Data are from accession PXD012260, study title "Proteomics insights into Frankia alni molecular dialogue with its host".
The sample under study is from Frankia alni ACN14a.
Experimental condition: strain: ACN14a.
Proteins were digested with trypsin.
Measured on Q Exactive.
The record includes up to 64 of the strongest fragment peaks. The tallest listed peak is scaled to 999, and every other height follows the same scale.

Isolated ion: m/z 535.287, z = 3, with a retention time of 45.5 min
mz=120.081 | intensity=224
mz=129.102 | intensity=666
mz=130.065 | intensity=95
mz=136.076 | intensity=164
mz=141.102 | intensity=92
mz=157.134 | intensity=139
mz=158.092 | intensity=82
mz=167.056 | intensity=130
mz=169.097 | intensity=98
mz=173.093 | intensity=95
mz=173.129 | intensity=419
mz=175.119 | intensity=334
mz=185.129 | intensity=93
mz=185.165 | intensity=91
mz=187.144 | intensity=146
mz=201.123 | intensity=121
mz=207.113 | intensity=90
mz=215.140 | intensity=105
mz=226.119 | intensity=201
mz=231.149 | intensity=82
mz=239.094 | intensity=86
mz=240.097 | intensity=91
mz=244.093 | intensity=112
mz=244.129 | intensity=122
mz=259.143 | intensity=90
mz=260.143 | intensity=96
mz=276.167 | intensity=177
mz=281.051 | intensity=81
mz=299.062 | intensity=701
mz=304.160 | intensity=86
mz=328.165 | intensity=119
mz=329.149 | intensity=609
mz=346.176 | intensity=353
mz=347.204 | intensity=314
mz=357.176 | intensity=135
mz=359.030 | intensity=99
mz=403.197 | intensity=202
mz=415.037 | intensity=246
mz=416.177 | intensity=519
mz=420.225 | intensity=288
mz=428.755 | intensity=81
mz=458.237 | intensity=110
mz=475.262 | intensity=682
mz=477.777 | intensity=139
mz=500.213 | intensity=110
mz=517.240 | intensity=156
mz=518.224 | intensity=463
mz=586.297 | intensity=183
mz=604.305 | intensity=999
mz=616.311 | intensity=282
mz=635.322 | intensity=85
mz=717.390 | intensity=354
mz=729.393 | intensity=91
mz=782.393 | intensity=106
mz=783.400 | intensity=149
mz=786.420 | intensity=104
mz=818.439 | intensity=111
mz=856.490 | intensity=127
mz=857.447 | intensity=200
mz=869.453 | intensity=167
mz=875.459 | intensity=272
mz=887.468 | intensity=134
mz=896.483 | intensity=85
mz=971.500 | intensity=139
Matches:
1. MKIDGALGTLEQATR: confident
Modified residues: none; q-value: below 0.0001; Protein's organism: Frankia alni; Neutral mass: 1602.839 Da; Stretches of unproven order: M1-K2, I3-A6
Labelled peaks:
ion	m/z
y1	175.12
y2	276.17
y3	347.20
y4	475.26
y5	604.31
y6	717.39
y7	818.44
y8	875.46
b2	260.14
b6	616.31
b7	729.39
b8	786.42
b9	887.47
y1-NH3	158.09
y2-NH3	259.14
y4-NH3	458.24
y5-H2O	586.30
y8-H2O	857.45
b9-H2O	869.45
DGA internal	244.09
EQA internal	329.15
IDGA internal	357.18